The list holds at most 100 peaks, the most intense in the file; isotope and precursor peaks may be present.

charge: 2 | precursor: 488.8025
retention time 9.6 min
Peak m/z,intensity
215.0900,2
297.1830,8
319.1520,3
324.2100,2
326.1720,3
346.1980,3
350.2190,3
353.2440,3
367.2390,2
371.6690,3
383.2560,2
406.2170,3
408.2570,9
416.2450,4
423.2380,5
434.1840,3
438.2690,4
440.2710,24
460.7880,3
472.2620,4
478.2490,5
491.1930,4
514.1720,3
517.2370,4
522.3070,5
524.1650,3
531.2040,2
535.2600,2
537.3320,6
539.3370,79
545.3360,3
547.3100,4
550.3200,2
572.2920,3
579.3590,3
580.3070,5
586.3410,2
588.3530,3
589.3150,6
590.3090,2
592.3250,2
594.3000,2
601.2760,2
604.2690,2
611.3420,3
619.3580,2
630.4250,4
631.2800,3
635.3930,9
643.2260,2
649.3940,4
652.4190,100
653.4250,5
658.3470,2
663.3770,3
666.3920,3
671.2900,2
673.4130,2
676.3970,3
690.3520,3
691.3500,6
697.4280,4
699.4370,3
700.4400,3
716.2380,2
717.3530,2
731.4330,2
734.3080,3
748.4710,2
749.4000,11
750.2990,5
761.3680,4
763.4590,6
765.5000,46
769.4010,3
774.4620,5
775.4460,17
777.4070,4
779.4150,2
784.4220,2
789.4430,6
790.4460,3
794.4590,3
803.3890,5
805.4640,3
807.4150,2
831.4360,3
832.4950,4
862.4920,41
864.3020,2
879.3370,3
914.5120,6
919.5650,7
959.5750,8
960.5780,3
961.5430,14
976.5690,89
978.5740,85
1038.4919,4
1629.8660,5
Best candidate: GGPLIVHKR, almost certain, 99%
Modified residues: none
Molecular formula: C44H77N15O10
Calculated monoisotopic mass: 975.5978 Da
Precursor error: -7.5 ppm
Explained intensity: 36%
Bond coverage: 5 of 8
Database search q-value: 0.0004
Protein match: Complement factor B (CFB, P00751)
Protein positions: 700-708
Taxon: Homo sapiens
Precursor neutral mass: 975.590 Da
Fragment ions: 440.2710 is y3, 539.3370 is y4, 652.4190 is y5, 765.5000 is y6, 383.2560 is y6++, 919.5650 is y8, 438.2690 is b5, 537.3320 is b6, 423.2380 is y3-NH3, 522.3070 is y4-NH3, 635.3930 is y5-NH3, 748.4710 is y6-NH3, 350.2190 is int IVH, 653.4250 is y5 13C

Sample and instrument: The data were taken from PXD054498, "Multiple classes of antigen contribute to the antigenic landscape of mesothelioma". The sample originates from Homo sapiens. Pleural effusion cells lysed; HLA class I complexes immunoprecipitated with W6/32 on Protein A resin, eluted with 10% acetic acid, filtered through a 5 kDa cutoff; Evosep One Whisper 20 SPD, timsTOF Pro 2 DDA with iRT peptides. Conditions of this sample: material: pleural effusion cells; clinical group: epithelioid malignant pleural mesothelioma; extract: HLA class I peptides (W6/32 immunoprecipitation). Note that the peptides were measured with no protease digestion. The instrument in this experiment was Bruker Daltonics timsTOF series.